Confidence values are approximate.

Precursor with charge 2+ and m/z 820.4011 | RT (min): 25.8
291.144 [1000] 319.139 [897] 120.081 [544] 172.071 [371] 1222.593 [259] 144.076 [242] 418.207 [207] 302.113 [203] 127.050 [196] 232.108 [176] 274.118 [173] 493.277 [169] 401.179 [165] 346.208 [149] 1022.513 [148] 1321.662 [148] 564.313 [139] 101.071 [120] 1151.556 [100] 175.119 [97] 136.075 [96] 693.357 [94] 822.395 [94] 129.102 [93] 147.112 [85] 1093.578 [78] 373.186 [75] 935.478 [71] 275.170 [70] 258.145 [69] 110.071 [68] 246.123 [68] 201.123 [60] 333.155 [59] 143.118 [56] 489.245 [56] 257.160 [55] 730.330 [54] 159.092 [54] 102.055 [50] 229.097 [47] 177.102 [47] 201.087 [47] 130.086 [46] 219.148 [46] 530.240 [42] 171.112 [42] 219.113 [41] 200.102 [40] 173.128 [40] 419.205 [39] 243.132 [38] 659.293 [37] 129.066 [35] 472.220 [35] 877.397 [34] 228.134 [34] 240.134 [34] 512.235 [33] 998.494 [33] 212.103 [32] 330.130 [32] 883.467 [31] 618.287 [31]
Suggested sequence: [Carbamidomethyl]-NFVAESIEEAFAQK, 75%
Measured neutral mass: 1638.788 Da
Matched peaks: 101.07 [imm. Q], 102.06 [imm. E], 120.08 [imm. F], 129.10 [y1-H2O], 130.09 [y1-NH3], 143.12 [VA-CO internal], 144.08 [a1], 147.11 [y1], 171.11 [VA internal], 172.07 [b1], 173.13 [SI-CO internal], 200.10 [AQ internal], 201.09 [AE internal], 201.12 [SI internal], 219.11 [AF internal], 243.13 [IE internal], 257.16 [y2-H2O], 258.15 [y2-NH3], 275.17 [y2], 291.14 [a2], 302.11 [b2-NH3], 319.14 [b2], 330.13 [EEA internal], 346.21 [y3], 401.18 [b3-NH3], 418.21 [b3], 472.22 [b4-NH3], 489.25 [b4], 493.28 [y4], 564.31 [y5], 618.29 [b5], 693.36 [y6], 822.40 [y7], 935.48 [y8], 1022.51 [y9], 1151.56 [y10], 1222.59 [y11], 1321.66 [y12]

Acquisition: Proteins were proteolysed with trypsin. Fragment spectra were generated by HCD and measured on Q Exactive HF.